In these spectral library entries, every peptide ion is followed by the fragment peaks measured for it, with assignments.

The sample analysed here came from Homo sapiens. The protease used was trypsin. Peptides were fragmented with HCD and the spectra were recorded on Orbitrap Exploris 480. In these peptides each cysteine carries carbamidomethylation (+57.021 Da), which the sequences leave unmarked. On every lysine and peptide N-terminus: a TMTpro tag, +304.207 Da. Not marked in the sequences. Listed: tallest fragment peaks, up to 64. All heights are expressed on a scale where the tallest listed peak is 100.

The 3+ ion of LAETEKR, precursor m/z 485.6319
110.07 ... 45
112.09 ... 14 imm. R-NH3
116.07 ... 9
136.08 ... 24
150.10 ... 8
158.09 ... 22 y1-NH3
159.09 ... 6
169.13 ... 37
173.15 ... 7
175.12 ... 95 y1
197.13 ... 7
207.64 ... 19
221.64 ... 17
230.17 ... 48
248.19 ... 10
288.20 ... 13
304.21 ... 16 y2(2+)
305.21 ... 53 tag ion
305.70 ... 27
306.20 ... 30
388.29 ... 12
390.30 ... 7 a1
414.28 ... 28
418.30 ... 21 b1
419.26 ... 14 y4(2+)
442.27 ... 92
451.32 ... 29
452.30 ... 12
489.34 ... 16 b2
590.39 ... 7
596.34 ... 7
613.36 ... 7
614.38 ... 9
618.38 ... 19 b3
641.37 ... 6
641.87 ... 11
649.38 ... 16
649.88 ... 30
650.39 ... 63
665.36 ... 6
682.39 ... 8
683.36 ... 16
719.43 ... 7 b4
741.40 ... 7
796.41 ... 8
798.42 ... 12
812.49 ... 7
813.44 ... 55
814.50 ... 10
815.45 ... 72
848.47 ... 6 b5
1037.59 ... 7 y6
1070.60 ... 9
1123.61 ... 6
1125.61 ... 7
1126.62 ... 11
1127.62 ... 25
1140.63 ... 25
1142.64 ... 35
1144.65 ... 100
1146.64 ... 71
1168.63 ... 8
1170.63 ... 6
1172.64 ... 19
Certainty: 99%

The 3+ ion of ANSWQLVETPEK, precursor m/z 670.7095
110.07 ... 8
120.08 ... 8
136.08 ... 6
159.09 ... 90 imm. W
173.15 ... 3
175.12 ... 7
185.09 ... 4
185.16 ... 11 LV-CO internal
187.09 ... 10
199.11 ... 11 TP internal
201.12 ... 4 VE-CO internal
213.09 ... 7
213.16 ... 8 LV internal
214.15 ... 5 QL-CO internal
227.10 ... 5 PE internal
229.12 ... 9 VE internal
230.17 ... 20
242.15 ... 4 QL internal
246.12 ... 4 SW-CO internal
274.12 ... 5 SW internal
298.12 ... 6
305.21 ... 15 tag ion
314.67 ... 4
315.15 ... 7 WQ internal
339.21 ... 27 y3(2+)
359.20 ... 5
359.70 ... 16
364.69 ... 3
368.21 ... 27
373.20 ... 10
373.69 ... 9
376.25 ... 15 b1
382.21 ... 27
388.29 ... 7
418.30 ... 6
437.23 ... 4
446.24 ... 14
451.32 ... 49 y1
490.29 ... 29 b2
502.78 ... 9
531.38 ... 4
549.33 ... 8 a3
559.32 ... 16 b3-H2O
562.35 ... 5 y2-H2O
576.32 ... 5
577.33 ... 100 b3
580.36 ... 27 y2
659.44 ... 5
676.41 ... 5
677.42 ... 84 y3
735.41 ... 16 a4
745.40 ... 7 b4-H2O
762.41 ... 19
763.41 ... 50 b4
778.46 ... 18 y4
780.43 ... 7
863.47 ... 9 a5
889.49 ... 7 y5-H2O
891.46 ... 64 b5
907.51 ... 11 y5
1004.55 ... 15 b6
1006.57 ... 4 y6
1153.49 ... 4
1185.63 ... 4
Certainty: 99%

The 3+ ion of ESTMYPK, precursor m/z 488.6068
110.07 ... 41
112.09 ... 10
115.09 ... 7
116.07 ... 8
119.05 ... 6
120.08 ... 16
136.08 ... 82 imm. Y
158.09 ... 12
159.09 ... 5
173.13 ... 4
173.15 ... 5
175.12 ... 100
201.12 ... 5
213.09 ... 5
230.17 ... 26
248.19 ... 5
271.18 ... 4
273.12 ... 5
274.69 ... 22 y2(2+)
288.20 ... 9
305.21 ... 29 tag ion
323.22 ... 5
327.17 ... 4
343.18 ... 5
348.26 ... 5
370.17 ... 19
375.24 ... 40
376.25 ... 8
387.20 ... 8
388.29 ... 8
390.30 ... 5
400.98 ... 4
404.28 ... 5
417.29 ... 4
418.30 ... 13
419.00 ... 9
433.27 ... 7
434.26 ... 12 b1
451.32 ... 44 y1
463.30 ... 5
469.24 ... 4
490.29 ... 5
491.29 ... 16
498.34 ... 8
521.29 ... 10 b2
548.37 ... 33 y2
561.30 ... 4
578.31 ... 5
590.36 ... 13
594.34 ... 7 a3
603.36 ... 11
604.33 ... 14 b3-H2O
618.35 ... 4
622.34 ... 25 b3
690.39 ... 7
725.38 ... 8 a4
747.39 ... 4
753.38 ... 11 b4
804.45 ... 4
805.45 ... 8
819.43 ... 28
821.43 ... 39
822.47 ... 24
823.47 ... 39
Certainty: 98%

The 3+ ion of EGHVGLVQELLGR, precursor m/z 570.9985
110.07 ... 95 imm. H
112.09 ... 4 imm. R-NH3
116.07 ... 2
143.12 ... 3 GL-CO internal
157.10 ... 2 VG internal
158.09 ... 6 y1-NH3
159.09 ... 2
167.09 ... 8 GH-CO internal
171.11 ... 2 GL internal
175.12 ... 15 y1
185.16 ... 2
195.09 ... 5 GH internal
199.18 ... 2
209.14 ... 2
215.11 ... 6 y2-NH3
228.13 ... 5 VQ internal
230.17 ... 4
232.14 ... 9 y2
243.13 ... 3 EL internal
258.11 ... 8 QE internal
270.18 ... 4 VGL internal
291.67 ... 3
300.17 ... 7
300.67 ... 100
305.21 ... 3 tag ion
314.17 ... 4
314.67 ... 84 b3(2+)
328.20 ... 5 y3-NH3
345.22 ... 8 y3
349.20 ... 2 y6-H2O(2+)
350.21 ... 8
353.18 ... 2 QEL-H2O internal
354.17 ... 3
357.18 ... 5 VQE internal
364.21 ... 14 b4(2+)
371.19 ... 5 QEL internal
392.22 ... 2
392.72 ... 58 b5(2+)
406.26 ... 3 a1
434.26 ... 16 b1
449.26 ... 8 b6(2+)
451.32 ... 3
458.31 ... 15 y4
463.28 ... 2 a2
470.26 ... 2 LVQE internal
490.28 ... 4
491.28 ... 72 b2
498.79 ... 3 b7(2+)
527.28 ... 3
569.34 ... 2 y5-H2O
584.35 ... 3
587.35 ... 14 y5
600.34 ... 16 a3
627.34 ... 3 b9(2+)
628.34 ... 41 b3
697.40 ... 5 y6-H2O
698.38 ... 10 y6-NH3
715.41 ... 29 y6
784.43 ... 4 b5
814.48 ... 27 y7
927.56 ... 9 y8
967.56 ... 3 y9-NH3
984.58 ... 53 y9
1083.65 ... 15 y10
Certainty: 99%